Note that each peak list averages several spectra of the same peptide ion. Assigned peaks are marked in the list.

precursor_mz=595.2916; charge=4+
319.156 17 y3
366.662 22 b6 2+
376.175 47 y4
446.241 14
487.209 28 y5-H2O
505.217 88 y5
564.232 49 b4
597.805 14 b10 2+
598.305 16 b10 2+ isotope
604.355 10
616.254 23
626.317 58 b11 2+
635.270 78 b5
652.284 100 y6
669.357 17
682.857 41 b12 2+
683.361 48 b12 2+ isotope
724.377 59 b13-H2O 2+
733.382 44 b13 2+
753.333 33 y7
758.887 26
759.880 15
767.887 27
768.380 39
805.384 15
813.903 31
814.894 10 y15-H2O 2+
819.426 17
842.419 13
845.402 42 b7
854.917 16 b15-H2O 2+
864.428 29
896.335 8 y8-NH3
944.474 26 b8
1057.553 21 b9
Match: YREDAPLVLHGITC[Carbamidomethyl]TFEGGDK [0.99]
Mods: carbamidomethylation on C14 | Calculated monoisotopic mass: 2377.1372 Da

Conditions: Sample source (organism): Zea mays. Fragmentation: CID.